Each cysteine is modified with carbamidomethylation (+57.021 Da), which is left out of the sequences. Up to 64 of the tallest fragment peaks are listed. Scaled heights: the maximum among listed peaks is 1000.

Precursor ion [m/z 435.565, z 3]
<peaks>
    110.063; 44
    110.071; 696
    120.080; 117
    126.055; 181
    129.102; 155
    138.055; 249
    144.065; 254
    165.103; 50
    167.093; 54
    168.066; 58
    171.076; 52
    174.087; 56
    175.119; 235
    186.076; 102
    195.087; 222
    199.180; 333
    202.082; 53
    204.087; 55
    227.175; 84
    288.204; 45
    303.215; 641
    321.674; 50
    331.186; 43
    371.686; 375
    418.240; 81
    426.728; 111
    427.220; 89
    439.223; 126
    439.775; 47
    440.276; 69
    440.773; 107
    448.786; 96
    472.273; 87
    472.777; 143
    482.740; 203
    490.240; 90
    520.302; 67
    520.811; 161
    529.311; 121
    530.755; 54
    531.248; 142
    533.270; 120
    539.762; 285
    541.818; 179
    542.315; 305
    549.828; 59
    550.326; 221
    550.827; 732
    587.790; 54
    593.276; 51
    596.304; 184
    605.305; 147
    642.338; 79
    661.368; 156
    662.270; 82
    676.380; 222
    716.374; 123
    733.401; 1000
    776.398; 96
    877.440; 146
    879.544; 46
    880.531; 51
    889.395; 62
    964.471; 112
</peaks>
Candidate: LLNSTDKDDKR (0.99)
Mods: none
Chemical formula: C53H93N17O21
Monoisotopic mass: 1303.6732 Da
Explained intensity: 29%
Backbone bonds with an ion: 10 of 10
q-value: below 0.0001
Protein: non-specific serine/threonine protein kinase (TGME49_313180, S8GC60)
Protein's organism: Toxoplasma gondii
What each peak is: 175.119: y1, 199.180: a2, 227.175: b2, 303.215: y2, 331.186: y5^2+, 418.240: y3, 439.223: y7^2+, 482.740: y8^2+, 530.755: y9-H2O^2+, 531.248: y9-NH3^2+, 533.270: y4, 539.762: y9^2+, 587.790: y10-NH3^2+, 596.304: y10^2+, 661.368: y5, 776.398: y6, 877.440: y7, 964.471: y8

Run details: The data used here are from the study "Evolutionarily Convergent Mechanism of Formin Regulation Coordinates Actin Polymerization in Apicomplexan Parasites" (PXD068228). The sample comes from Toxoplasma gondii ME49. Recorded for this sample: strain: ME49; extract: in-gel tryptic digest. Protease used: trypsin. The data come from Orbitrap Eclipse.